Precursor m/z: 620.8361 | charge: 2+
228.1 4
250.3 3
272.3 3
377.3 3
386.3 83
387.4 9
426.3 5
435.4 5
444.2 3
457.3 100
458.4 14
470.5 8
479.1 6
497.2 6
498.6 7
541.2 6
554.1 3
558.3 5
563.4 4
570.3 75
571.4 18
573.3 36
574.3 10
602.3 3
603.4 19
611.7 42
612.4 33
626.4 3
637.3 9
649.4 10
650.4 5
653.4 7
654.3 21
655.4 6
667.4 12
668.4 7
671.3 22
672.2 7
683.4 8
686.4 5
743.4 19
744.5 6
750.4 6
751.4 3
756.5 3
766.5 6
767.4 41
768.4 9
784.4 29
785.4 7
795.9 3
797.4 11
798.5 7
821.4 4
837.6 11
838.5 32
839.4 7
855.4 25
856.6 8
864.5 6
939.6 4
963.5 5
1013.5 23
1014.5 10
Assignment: LNSENIIAPNR
Certainty: confident, 99%
Modified residues: none
Elemental formula: C52H89N17O18
Theoretical neutral mass: 1239.6571 Da
Precursor error: +0.4 ppm
Measured neutral mass: 1239.658 Da
Interpreted peaks: b2 = 228.1, y3 = 386.3, y3 isotope = 387.4, b4-H2O = 426.3, b4 = 444.2, y4 = 457.3, y4 isotope = 458.4, b5-NH3 = 541.2, b5 = 558.3, y5 = 570.3, y5 isotope = 571.4, p-H2O²⁺ = 611.7, b6-H2O = 653.4, b6-NH3 = 654.3, b6-NH3 isotope = 655.4, b6 = 671.3, b6 isotope = 672.2, y6 = 683.4, b7 = 784.4, b7 isotope = 785.4, y7 = 797.4, y7 isotope = 798.5, b8-NH3 = 838.5, b8-NH3 isotope = 839.4, b8 = 855.4, b8 isotope = 856.6, y9 = 1013.5, y9 isotope = 1014.5

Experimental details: The study's record names Bathymodiolus thermophilus and Bathymodiolus azoricus. Experimental condition: material: gill tissue. Proteins were digested with trypsin. The fragment scans are low resolution (about ±0.5 m/z).